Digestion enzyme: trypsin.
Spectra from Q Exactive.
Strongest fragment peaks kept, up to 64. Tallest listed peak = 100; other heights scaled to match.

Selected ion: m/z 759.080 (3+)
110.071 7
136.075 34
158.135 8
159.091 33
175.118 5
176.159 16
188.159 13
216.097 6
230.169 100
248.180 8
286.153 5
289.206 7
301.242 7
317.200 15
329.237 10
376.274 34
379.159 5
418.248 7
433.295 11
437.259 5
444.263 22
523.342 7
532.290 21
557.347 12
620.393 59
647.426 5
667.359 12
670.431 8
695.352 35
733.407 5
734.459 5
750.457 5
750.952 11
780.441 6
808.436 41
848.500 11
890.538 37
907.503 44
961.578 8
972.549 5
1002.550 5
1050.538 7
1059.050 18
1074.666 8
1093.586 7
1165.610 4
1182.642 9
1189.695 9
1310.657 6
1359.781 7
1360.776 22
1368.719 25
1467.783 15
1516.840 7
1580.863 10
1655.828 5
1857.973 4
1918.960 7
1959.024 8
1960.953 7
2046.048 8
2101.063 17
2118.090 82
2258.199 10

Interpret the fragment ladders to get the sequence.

In neutral form, the 3+ precursor at m/z 759.080 has a mass of 2274.218 Da.

We read the y series from the C-terminus, starting from water plus a proton (19.018):
y1 376.274: +357.256 = K(+229.16)
y2 523.342: +147.068 = F
y3 620.393: +97.051 = P
y5 890.538: +270.145 = a mass that would fit N + R
y7 1182.642: +292.104 = a mass that would fit E + Y
y8 1368.719: +186.077 = W
y9 1467.783: +99.064 = V
y10 1580.863: +113.080 = L/I
y12 1857.973: +277.110 = a mass that would fit N + Y
y13 1959.024: +101.051 = T
The last y ion falls 316.20 short of MH+, which corresponds to S with the terminal +229.16

b ladder (N-terminus first), start = proton (1.007):
b1 317.200: +316.193 = S with the terminal +229.16
b2 418.248: +101.048 = T
b3 532.290: +114.042 = N
b4 695.352: +163.062 = Y
b5 808.436: +113.084 = L/I
b6 907.503: +99.067 = V
b7 1093.586: +186.083 = W
b 1655.828: +562.242 = an unread stretch
Delta mass, final b ion to full peptide (MH+ minus water): 601.39 = an unread stretch

Putting the steps together: [TMT6plex]-STNYLVW[292.104][270.145]PFK[TMT6plex]. This is not a full sequence. Leu and Ile weigh the same, so both are written L.

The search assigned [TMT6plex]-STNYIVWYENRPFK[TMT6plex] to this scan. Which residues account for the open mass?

292.104: YE, 292.106 by calculation
270.145: NR, 270.144 by calculation
Calculated mass 2274.220 Da; observed 2274.218 Da.

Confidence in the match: 0.99
Labelled peaks:
m/z 136.075: immonium Y
m/z 159.091: immonium W
m/z 216.097: int TN
m/z 230.169: tag ion
m/z 286.153: int VW
m/z 289.206: a1
m/z 317.200: b1
m/z 376.274: y1
m/z 379.159: int TNY
m/z 418.248: b2
m/z 437.259: y5-17(2+)
m/z 523.342: y2
m/z 532.290: b3
m/z 620.393: y3
m/z 667.359: a4
m/z 695.352: b4
m/z 780.441: a5
m/z 808.436: b5
m/z 890.538: y5
m/z 907.503: b6
m/z 1002.550: y6-17
m/z 1093.586: b7
m/z 1165.610: y7-17
m/z 1182.642: y7
m/z 1368.719: y8
m/z 1467.783: y9
m/z 1580.863: y10
m/z 1655.828: b11
m/z 1857.973: y12
m/z 1959.024: y13